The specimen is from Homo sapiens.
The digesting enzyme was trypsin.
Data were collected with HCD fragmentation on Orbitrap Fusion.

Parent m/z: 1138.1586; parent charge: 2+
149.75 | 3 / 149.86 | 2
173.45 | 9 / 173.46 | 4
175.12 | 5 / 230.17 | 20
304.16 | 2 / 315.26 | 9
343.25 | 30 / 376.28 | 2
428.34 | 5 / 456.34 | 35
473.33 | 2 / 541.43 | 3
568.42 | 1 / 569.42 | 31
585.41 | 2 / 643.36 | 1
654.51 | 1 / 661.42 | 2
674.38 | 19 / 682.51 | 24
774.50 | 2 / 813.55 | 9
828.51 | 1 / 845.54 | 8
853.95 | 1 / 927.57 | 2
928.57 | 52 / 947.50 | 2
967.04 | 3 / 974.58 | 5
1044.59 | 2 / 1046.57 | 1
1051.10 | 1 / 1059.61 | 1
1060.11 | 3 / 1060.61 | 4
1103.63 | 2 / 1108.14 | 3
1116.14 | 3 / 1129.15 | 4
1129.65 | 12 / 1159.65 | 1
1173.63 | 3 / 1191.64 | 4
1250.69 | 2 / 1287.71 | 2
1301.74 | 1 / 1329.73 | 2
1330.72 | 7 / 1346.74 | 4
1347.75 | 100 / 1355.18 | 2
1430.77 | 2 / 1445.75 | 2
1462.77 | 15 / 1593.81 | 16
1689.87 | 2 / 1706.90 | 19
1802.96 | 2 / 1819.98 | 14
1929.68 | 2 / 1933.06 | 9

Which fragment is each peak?
| m/z | ion |
|---|---|
| 175.12 | y1 |
| 304.16 | y2 |
| 661.42 | y3 |
| 774.50 | y4 |
| 845.54 | y5 |
| 974.58 | y6 |
| 1103.63 | y7 |
| 1250.69 | y8 |
| 1347.75 | y9 |
| 674.38 | y9^2 |
| 1462.77 | y10 |
| 1593.81 | y11 |
| 1706.90 | y12 |
| 853.95 | y12^2 |
| 1819.98 | y13 |
| 1933.06 | y14 |
| 967.04 | y14^2 |
| 343.25 | b1 |
| 456.34 | b2 |
| 569.42 | b3 |
| 682.51 | b4 |
| 813.55 | b5 |
| 928.57 | b6 |
| 1301.74 | b9 |
| 1430.77 | b10 |
| 1051.10 | b14^2 |
| 828.51 | y5-17 |
| 1329.73 | y9-18 |
| 1330.72 | y9-17 |
| 1445.75 | y10-17 |
| 1689.87 | y12-17 |
| 1802.96 | y13-17 |
| 315.26 | a1 |
| 428.34 | a2 |
| 541.43 | a3 |
| 654.51 | a4 |
| 1129.15 | prec-18^2 |
| 1129.65 | prec-17^2 |
| 230.17 | tag ion |

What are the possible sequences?
1. (tmt)-LIILMDPFEEALK(tmt)ER (prob. 99%)

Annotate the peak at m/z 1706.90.
mz=1706.90; ion=y12; description=the last 12 residues (LMDPFEEALKER), charge 1+

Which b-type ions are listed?
b1, b2, b3, b4, b5, b6, b9, b10 and b14.

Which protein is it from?
Long-chain-fatty-acid--CoA ligase 6 (ACSL6, Q9UKU0), residues 223 to 237.